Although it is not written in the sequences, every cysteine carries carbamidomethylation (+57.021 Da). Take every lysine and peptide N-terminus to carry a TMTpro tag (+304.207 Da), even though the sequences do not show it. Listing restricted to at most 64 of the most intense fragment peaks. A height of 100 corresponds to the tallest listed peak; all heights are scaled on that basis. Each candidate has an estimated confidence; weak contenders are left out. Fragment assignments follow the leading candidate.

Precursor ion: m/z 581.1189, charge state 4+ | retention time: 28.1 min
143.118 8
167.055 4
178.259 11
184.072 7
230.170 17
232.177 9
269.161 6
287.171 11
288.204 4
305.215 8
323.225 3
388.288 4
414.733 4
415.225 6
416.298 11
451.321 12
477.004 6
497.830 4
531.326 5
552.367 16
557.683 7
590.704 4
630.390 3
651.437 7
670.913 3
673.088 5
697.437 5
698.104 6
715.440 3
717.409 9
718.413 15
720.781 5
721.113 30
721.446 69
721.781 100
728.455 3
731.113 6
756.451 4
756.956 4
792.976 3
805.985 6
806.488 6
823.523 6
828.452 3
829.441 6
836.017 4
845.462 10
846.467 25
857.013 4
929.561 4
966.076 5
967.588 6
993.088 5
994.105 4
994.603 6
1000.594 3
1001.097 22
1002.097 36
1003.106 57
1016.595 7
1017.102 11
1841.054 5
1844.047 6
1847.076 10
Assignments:
mz,ion
305.215,whole tag
451.321,y1
552.367,y2
557.683,b7^3
590.704,b8^3
651.437,y3
728.455,y8^2
792.976,y9^2
806.488,y5-17
823.523,y5
836.017,b7^2
Top candidate: KEAEKTAVTK
Match confidence: strong, 90%
Runners-up: -
Monoisotopic mass: 2320.4472 Da | Matched intensity: 11% | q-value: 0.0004 | Protein: Titin (Ttn, A2ASS6) | Observed mass: 2320.446 Da | Order not shown by the fragments: A3-K5, T6-A7

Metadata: Biological source: Mus musculus. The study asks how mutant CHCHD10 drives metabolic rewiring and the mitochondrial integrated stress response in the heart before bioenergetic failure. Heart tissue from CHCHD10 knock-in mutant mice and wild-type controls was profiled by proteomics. Sample details: material: heart. Proteins were subjected to digestion with trypsin. Instrument: Orbitrap Fusion Lumos, HCD.